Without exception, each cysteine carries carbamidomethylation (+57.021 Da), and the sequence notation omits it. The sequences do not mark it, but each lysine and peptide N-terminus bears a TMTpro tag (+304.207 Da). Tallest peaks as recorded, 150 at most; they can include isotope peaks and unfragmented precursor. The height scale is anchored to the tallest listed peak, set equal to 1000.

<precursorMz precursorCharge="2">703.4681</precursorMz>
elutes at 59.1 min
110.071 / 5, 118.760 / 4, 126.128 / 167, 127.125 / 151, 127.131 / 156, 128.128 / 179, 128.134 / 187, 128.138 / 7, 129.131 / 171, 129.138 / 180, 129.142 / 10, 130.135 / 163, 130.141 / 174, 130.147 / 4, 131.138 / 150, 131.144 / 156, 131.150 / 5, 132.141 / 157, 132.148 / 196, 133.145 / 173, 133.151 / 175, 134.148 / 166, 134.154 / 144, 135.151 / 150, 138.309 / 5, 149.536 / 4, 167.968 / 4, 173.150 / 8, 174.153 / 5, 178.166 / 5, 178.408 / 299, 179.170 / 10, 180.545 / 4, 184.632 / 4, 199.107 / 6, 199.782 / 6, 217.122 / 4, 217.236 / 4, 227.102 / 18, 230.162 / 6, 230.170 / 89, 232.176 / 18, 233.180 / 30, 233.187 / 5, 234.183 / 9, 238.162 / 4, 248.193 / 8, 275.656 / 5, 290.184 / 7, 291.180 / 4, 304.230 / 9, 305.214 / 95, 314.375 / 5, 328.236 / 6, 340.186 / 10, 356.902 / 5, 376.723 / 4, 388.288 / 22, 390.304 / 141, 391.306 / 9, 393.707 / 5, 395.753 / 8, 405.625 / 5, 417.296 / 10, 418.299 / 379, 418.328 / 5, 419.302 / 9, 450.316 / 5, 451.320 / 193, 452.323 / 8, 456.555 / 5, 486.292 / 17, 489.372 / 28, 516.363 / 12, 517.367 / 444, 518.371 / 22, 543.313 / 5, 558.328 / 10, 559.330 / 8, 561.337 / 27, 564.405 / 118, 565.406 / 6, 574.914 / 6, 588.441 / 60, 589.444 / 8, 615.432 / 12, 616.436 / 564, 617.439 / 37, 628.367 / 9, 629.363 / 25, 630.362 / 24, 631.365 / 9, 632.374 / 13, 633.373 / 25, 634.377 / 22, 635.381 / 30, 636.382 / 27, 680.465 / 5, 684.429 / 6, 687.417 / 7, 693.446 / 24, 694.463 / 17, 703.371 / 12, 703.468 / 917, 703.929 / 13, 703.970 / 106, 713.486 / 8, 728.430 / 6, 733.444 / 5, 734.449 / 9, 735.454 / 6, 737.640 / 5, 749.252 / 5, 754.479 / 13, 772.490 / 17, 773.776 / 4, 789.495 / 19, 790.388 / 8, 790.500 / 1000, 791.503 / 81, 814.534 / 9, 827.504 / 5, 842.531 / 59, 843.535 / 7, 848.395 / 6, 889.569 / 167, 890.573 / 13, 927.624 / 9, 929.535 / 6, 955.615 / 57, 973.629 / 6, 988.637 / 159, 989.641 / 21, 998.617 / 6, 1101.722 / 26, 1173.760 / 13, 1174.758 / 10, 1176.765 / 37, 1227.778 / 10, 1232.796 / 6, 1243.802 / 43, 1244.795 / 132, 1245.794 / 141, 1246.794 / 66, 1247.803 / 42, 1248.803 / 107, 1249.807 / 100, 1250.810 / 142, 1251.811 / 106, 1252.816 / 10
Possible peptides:
#1 IVVPEIK, 99%
Mods: only the fixed ones
Elemental formula: C54[13C]14H118N10[15N]4O16
Precursor mass error: +1.1 ppm
Explained intensity: 79%
Backbone bonds with an ion: 6 of 6
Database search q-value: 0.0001
Precursor neutral mass: 1404.922 Da
Annotated peaks: 451.32: y1, 564.41: y2, 693.45: y3, 790.50: y4, 395.75: y4 2+, 889.57: y5, 988.64: y6, 418.30: b1, 517.37: b2, 616.44: b3, 713.49: b4, 842.53: b5, 955.62: b6, 772.49: y4-H2O, 390.30: a1, 489.37: a2, 588.44: a3, 814.53: a5, 927.62: a6, 694.46: precursor-H2O 2+, 703.47: precursor 2+, 199.11: PE-CO internal, 227.10: PE internal, 340.19: PEI internal, 305.21: tag ion, 126.13: reporter, 127.13: reporter, 127.13: reporter, 128.13: reporter, 128.13: reporter, 128.14: reporter, 129.13: reporter, 129.14: reporter, 129.14: reporter, 130.14: reporter, 130.14: reporter, 130.15: reporter, 131.14: reporter, 131.14: reporter, 131.15: reporter, 132.14: reporter, 132.15: reporter, 133.15: reporter, 133.15: reporter, 134.15: reporter, 134.15: reporter, 135.15: reporter, 391.31: a1 13C, 419.30: b1 13C, 452.32: y1 13C, 518.37: b2 13C, 565.41: y2 13C, 589.44: a3 13C, 617.44: b3 13C, 703.97: precursor 2+ 13C, 791.50: y4 13C, 843.54: b5 13C, 890.57: y5 13C, 989.64: y6 13C

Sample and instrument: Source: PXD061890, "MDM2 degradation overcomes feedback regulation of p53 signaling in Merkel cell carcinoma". The sample was obtained from Homo sapiens. Protease for the digest: trypsin. MS/MS on Orbitrap Fusion Lumos, fragmentation by HCD.